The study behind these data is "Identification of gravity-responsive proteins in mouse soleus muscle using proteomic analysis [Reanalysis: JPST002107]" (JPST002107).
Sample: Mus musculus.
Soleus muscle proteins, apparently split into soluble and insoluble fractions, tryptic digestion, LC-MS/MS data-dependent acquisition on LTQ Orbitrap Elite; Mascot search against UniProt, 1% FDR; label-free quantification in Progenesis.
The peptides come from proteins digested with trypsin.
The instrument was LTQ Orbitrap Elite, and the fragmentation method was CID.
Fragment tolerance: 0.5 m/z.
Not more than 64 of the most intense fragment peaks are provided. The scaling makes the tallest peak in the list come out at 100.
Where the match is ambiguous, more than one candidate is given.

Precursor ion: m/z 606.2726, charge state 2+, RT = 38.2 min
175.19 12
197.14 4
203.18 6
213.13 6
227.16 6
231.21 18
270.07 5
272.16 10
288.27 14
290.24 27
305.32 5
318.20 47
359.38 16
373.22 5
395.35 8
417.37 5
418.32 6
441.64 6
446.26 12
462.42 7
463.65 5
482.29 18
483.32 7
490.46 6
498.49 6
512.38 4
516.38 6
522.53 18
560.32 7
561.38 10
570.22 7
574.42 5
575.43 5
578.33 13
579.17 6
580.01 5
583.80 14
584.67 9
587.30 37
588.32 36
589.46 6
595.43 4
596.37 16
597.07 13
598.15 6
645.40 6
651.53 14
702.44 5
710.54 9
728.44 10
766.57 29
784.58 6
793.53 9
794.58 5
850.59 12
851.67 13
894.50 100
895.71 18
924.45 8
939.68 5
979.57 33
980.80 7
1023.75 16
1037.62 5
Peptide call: (cam)-MEQDEYALR
Chance of being right: 0.70
Other contenders: M(cam)EQDEYALR (confidence 0.15); anything else (confidence 0.15)
These differ only in where the modification sits.
Protein: Trifunctional enzyme subunit beta, mitochondrial (Hadhb, Q99JY0) | Location: 240-248
Explained peaks (first sequence): y(7) 894.50, b(2) 318.20, y(6) 766.57, a(2) 290.24, y(4) 522.53, y(8) 1023.75, y(3) 359.38, y(5) 651.53, y(2) 288.27, y(1) 175.19, b(3) 446.26, b(4) 561.38, b(7) 924.45, a(3) 418.32, b(8) 1037.62, y(8) 2+ 512.38